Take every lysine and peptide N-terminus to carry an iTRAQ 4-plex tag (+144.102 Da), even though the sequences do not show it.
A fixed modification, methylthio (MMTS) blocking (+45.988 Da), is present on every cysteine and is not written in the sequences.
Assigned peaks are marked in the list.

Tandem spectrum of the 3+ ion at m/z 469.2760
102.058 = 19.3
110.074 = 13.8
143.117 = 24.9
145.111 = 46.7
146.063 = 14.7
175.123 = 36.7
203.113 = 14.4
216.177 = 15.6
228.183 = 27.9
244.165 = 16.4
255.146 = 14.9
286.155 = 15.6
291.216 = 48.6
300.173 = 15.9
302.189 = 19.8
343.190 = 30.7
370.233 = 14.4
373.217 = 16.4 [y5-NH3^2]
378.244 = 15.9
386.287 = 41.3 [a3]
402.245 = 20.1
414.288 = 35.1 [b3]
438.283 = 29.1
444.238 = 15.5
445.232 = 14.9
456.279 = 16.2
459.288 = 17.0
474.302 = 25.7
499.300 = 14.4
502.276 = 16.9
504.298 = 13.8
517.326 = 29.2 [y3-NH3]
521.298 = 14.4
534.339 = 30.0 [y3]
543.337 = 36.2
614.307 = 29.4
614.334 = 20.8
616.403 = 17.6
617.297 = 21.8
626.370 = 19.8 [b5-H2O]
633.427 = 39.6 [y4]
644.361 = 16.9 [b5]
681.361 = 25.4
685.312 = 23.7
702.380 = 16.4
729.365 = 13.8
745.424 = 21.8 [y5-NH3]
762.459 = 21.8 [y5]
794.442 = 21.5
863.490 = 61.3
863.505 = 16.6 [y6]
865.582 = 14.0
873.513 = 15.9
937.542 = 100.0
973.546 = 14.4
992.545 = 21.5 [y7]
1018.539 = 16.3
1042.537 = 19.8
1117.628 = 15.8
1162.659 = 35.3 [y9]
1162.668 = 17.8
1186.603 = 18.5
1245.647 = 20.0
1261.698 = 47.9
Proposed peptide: VGLETEVSKR
Reliability: secure
Next best: n/a
Modified residues: only the fixed ones; Calculated mass: 1404.8180 Da; Precursor mass error: -8.4 ppm; Share of listed intensity explained: 22%; Cleavages seen: 6 of 9; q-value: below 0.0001; From protein: Nucleotide-binding protein Lferr_1091 (Lferr_1091, B5EQ88); Residues: 98-107; Organism: Acidithiobacillus ferrooxidans; Neutral mass: 1404.806 Da; Residues whose order the peaks leave open: G2-L3, S8-R10

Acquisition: The sample is from Acidithiobacillus ferrooxidans ATCC 53993. Sample details: strain: ATCC 53993; material: cells; itraq mix: control (114), adapted to 100 mM CdSO4 (115), 60 min shock in 75 mM CdSO4 (116). Digestion was done with trypsin. These spectra were measured on TripleTOF 5600.